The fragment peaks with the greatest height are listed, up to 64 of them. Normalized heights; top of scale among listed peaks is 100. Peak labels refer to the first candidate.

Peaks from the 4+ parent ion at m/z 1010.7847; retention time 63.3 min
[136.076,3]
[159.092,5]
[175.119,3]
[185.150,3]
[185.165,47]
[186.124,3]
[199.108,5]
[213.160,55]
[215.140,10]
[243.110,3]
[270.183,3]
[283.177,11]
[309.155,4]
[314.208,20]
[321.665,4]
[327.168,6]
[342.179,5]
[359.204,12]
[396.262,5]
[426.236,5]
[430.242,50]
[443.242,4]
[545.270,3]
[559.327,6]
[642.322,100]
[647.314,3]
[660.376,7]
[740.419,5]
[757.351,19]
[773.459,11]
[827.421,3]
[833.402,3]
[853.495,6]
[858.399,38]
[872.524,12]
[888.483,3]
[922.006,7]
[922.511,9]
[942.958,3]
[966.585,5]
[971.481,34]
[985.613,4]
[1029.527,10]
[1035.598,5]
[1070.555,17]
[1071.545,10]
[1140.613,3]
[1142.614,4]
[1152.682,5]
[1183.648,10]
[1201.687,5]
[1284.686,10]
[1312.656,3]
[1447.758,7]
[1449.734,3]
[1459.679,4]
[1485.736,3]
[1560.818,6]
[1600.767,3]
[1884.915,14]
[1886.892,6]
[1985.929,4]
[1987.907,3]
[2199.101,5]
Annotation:
* 136.076 = imm(Y)
* 159.092 = imm(W)
* 175.119 = y1
* 185.165 = a2
* 199.108 = int TP
* 213.160 = b2
* 215.140 = int LT
* 283.177 = int PGK
* 309.155 = int PTQ-H2O
* 314.208 = b3
* 321.665 = y6^2+
* 327.168 = int PTQ
* 342.179 = y3-NH3
* 359.204 = y3
* 396.262 = int PGKL
* 426.236 = int PTQV
* 430.242 = y4
* 545.270 = y5
* 559.327 = int PGKLY
* 642.322 = y6
* 660.376 = int PGKLYT
* 757.351 = y7
* 827.421 = b23^3+
* 858.399 = y8
* 922.006 = y17^2+
* 922.511 = y17^2+ M+1
* 971.481 = y9
* 1070.555 = y10
* 1140.613 = b10
* 1183.648 = y11
* 1284.686 = y12
* 1447.758 = y13
* 1560.818 = y14
Peptide call: VLTPTQVMNRPSSISWDGLDPGKLYTLVLTDPDAPSR - fairly confident, 90%
Mods: none | Molecular formula: C179H287N47O57S | Theoretical neutral mass: 4039.0725 Da | Backbone bonds with an ion: 17 of 36 | Protein: Phosphatidylethanolamine-binding protein 1 (Pebp1, P70296) | Location: 40-76 | Measured neutral mass: 4039.110 Da
Further peaks fit a co-eluting peptide: KGAWPSILLSVQNVIDC[Carbamidomethyl]GNAGSC[Carbamidomethyl]EGGNDLPVWEYAHK, 4+, precursor 1011.24. Ions: b2 186.124, b4 443.242, y5 647.314, y6 833.402, b8 853.495, b9 966.585, b11 1152.682

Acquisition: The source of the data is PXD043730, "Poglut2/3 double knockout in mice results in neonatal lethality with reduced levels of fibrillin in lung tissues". organism=Mus musculus. Proteolysis was carried out with trypsin. MS instrument: Q Exactive | fragmentation: HCD.